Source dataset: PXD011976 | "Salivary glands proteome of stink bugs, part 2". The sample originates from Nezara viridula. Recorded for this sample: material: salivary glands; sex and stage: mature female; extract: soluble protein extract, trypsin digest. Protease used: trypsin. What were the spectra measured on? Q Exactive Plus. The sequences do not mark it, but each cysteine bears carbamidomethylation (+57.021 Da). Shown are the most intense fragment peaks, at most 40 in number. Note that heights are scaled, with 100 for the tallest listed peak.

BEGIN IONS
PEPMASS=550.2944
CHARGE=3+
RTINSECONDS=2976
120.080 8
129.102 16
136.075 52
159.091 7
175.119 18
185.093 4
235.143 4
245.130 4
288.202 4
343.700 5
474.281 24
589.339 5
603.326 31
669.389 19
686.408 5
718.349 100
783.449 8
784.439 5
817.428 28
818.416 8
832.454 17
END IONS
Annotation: 175.119 (y1+); 288.202 (y2+); 474.281 (y3+); 603.326 (y4+); 718.349 (y5+); 817.428 (y6+); 669.389 (b6+); 832.454 (b7+); 136.075 (Imm-Y); 159.091 (Imm-W)
Peptide matches:
* IKDVVNYVDEWLR (0.98)
Mods: none | Calculated monoisotopic mass: 1647.8621 Da | Precursor error: -0.4 ppm | Cleavages seen: 7 of 12 | Protein match: Dynein heavy chain, cytoplasmic (NEZAVI_LOCUS2277, A0A9P0DZZ6) | Location: 1047-1059 | Species: Nezara viridula | Observed mass: 1647.861 Da